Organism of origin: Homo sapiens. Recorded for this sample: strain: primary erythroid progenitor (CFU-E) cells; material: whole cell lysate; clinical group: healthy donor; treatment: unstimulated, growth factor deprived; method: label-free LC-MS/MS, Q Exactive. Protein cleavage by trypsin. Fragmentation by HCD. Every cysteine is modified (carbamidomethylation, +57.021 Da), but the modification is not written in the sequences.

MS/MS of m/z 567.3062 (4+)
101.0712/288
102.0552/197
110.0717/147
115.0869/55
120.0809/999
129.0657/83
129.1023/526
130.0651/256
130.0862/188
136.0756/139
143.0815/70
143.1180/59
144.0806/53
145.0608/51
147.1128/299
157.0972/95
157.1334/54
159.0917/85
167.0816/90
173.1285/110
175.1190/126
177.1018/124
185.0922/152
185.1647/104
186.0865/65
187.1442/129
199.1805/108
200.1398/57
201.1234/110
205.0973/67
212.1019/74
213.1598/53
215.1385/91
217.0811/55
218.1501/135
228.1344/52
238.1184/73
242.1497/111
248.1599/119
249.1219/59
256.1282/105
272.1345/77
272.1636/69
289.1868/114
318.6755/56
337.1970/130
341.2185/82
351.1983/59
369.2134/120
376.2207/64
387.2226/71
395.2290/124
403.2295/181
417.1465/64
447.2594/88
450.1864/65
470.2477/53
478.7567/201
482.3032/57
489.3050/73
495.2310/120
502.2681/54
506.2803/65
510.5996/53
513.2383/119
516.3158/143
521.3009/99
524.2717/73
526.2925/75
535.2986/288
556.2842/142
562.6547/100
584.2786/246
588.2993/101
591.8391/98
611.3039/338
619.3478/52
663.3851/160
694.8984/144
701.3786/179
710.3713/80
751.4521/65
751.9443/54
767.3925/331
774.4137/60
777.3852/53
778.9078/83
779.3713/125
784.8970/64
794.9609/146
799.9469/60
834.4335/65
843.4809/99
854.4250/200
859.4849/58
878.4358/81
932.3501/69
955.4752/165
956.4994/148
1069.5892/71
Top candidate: KKESDLPSAILQTSGVSEFTK via the M+1 peak (0.90)
Chemical formula: C99H165N25O35 | Calculated mass: 2264.1900 Da | Bonds covered: 15 of 20 | From protein: Cell division cycle 5-like protein (CDC5L, Q99459) | Location: 270-290 | Species: Homo sapiens | Precursor neutral mass: 2265.196 Da (M+1 peak)
Assignments:
immonium Q	101.0712
immonium E	102.0552
immonium F	120.0809
b2++	129.1023
y1-NH3	130.0862
internal-SG	145.0608
y1	147.1128
internal-GV	157.0972
internal-PS-H2O	167.0816
internal-PS	185.0922
internal-ES	217.0811
b4-H2O++	228.1344
internal-PSA-H2O	238.1184
internal-LQ	242.1497
y2	248.1599
internal-FT	249.1219
internal-PSA	256.1282
b6++	351.1983
b3-NH3	369.2134
y3	395.2290
b9-NH3++	470.2477
b9++	478.7567
y4	524.2717
b10-H2O++	526.2925
b10++	535.2986
b5	588.2993
b11++	591.8391
y5	611.3039
b6	701.3786
y6	710.3713
y7	767.3925
y8	854.4250
y9	955.4752
b9	956.4994
b10	1069.5892